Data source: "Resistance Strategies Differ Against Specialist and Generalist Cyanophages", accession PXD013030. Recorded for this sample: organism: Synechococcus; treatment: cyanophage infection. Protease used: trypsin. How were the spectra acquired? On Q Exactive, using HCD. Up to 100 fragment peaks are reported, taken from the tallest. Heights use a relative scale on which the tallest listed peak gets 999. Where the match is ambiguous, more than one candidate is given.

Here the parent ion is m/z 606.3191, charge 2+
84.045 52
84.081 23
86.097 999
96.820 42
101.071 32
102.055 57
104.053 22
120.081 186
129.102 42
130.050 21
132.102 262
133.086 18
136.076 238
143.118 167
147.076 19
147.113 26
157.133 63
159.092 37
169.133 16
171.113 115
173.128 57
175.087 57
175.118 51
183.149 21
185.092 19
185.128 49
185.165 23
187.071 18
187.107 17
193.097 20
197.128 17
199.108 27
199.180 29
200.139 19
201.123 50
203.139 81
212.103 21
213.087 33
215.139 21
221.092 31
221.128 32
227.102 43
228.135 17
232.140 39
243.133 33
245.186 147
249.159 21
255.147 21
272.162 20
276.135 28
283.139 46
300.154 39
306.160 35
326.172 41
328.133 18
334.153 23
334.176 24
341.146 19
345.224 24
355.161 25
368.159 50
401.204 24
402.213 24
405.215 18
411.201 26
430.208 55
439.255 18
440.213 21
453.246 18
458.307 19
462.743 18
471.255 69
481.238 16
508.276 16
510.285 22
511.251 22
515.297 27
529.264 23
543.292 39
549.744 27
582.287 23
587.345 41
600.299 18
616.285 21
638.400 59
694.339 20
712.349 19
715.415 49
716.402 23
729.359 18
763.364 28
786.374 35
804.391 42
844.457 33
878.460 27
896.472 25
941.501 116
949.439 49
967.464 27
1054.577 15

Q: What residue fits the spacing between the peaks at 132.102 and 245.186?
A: Spacing 113.084 -> leucine or isoleucine (L/I), residue mass 113.084.

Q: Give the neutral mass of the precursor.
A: Taking the proton mass 1.00728 off the m/z and then multiplying by 2 gives 1210.624 Da.

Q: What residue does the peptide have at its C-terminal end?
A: Leucine or isoleucine, i.e. L/I.

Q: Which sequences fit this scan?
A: GLETGAAFGYLL - secure

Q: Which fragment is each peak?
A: y_1 +L 132.102 | y_2 +L 245.186 | b_2 +GL 171.113 | b_3 +E 300.154 | b_4 +T 401.204 | b_6 +GA 529.264 | b_7 +A 600.299 | b_9 +FG 804.391 | b_10 +Y 967.464 | b_5-H2O 440.213 | b_6-H2O 511.251 | b_7-H2O 582.287 | b_8-H2O 729.359 | b_9-H2O 786.374 | b_10-H2O 949.439 | a_2 143.118 | a_3 272.162 | internal GY-CO 193.097 | internal LE-CO 215.139 | internal GY 221.092 | internal LE 243.133 | internal AFG 276.135 | internal GYL 334.176 | internal FGY 368.159 | immonium E-H2O 84.045 | immonium L/I 86.097 | immonium E 102.055 | immonium F 120.081 | immonium Y 136.076

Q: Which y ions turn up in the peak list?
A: y1 and y2.

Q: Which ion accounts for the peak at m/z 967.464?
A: mz=967.464; ion=b_10; description=the first 10 residues (GLETGAAFGY), charge 1+

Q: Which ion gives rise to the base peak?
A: Ion: immonium L/I. m/z: 86.097. Corresponds to the immonium ion of leucine or isoleucine.